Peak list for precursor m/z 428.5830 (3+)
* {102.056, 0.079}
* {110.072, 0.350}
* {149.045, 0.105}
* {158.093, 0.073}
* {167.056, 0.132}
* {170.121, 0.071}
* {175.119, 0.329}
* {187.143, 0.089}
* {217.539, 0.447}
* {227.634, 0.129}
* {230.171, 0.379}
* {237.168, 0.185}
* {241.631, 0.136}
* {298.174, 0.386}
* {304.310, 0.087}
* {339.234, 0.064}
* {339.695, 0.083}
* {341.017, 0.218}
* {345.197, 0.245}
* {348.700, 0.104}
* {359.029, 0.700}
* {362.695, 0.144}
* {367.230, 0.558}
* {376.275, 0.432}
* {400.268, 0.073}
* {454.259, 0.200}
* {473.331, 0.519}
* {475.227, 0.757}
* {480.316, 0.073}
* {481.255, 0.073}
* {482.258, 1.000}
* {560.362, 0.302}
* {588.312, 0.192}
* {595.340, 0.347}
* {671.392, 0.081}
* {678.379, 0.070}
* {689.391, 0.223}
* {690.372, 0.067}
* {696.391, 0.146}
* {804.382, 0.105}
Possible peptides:
- [TMT6plex]-DHIESPK[TMT6plex] (99%)
Mods: a TMT 6/10/11-plex tag on the N-terminus and a TMT 6/10/11-plex tag on K7
Calculated monoisotopic mass: 1282.7287 Da
Precursor error: -1.2 ppm
Intensity explained: 49%
Bond coverage: 6 of 6
Source protein: Calmodulin-regulated spectrin-associated protein 2 (Camsap2, D4AEC2)
Location: 1253-1259
Species: Rattus norvegicus
Order not fixed by the main ion series: none
Ions assigned: b2 at 482.26, y2 at 473.33, y1 at 376.28, b3²⁺ at 298.17, intact tag at 230.17, Imm-H at 110.07, b3 at 595.34, y3 at 560.36, b1 at 345.20, a2 at 454.26, y2²⁺ at 237.17, b4²⁺ at 362.70, b2²⁺ at 241.63, y4-H2O at 671.39, Imm-E at 102.06
Looks chimeric with: [TMT6plex]-HLDTIGNER (3+, m/z 428.57): y1 at 175.12, y4 at 475.23, b2 at 480.32, y5 at 588.31, b4 at 696.39, y7 at 804.38

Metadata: The biological material was derived from Rattus norvegicus. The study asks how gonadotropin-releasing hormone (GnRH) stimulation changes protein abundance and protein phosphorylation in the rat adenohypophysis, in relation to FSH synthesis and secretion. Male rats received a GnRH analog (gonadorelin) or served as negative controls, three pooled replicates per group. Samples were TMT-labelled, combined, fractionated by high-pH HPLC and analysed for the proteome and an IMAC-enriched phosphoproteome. Proteins were proteolysed with trypsin. Instrument: Q Exactive HF, HCD.